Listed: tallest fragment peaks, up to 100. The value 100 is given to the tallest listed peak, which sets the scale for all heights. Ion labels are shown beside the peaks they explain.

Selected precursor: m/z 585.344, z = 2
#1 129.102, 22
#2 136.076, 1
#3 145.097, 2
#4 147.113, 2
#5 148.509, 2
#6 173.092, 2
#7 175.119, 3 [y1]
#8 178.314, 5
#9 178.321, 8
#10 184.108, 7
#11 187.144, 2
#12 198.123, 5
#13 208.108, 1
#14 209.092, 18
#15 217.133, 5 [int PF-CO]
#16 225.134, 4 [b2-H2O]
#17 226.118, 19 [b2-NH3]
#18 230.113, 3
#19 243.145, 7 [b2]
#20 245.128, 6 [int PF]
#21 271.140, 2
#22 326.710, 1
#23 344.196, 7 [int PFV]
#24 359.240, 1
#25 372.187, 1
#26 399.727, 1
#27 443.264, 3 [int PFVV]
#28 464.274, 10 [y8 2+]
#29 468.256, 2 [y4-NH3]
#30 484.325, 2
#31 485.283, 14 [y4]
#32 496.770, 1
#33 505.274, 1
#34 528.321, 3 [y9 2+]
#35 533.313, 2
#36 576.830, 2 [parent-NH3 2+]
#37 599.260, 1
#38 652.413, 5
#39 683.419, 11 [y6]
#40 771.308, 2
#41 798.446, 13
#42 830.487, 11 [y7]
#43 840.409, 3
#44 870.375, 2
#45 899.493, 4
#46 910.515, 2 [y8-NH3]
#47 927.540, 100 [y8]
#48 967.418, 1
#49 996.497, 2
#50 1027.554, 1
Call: NKPFVVPVNR
Probability: 99%
Mods: none
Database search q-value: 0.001
Precursor neutral mass: 1168.673 Da
Stretches of unproven order: P7-N9

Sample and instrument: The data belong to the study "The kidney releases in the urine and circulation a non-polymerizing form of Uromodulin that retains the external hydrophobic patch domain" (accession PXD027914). Sample conditions: organism: Homo sapiens; method: Orbitrap Fusion Lumos, trypsin digest, EThcD. Cleaved with trypsin. Which fragmentation method? HCD.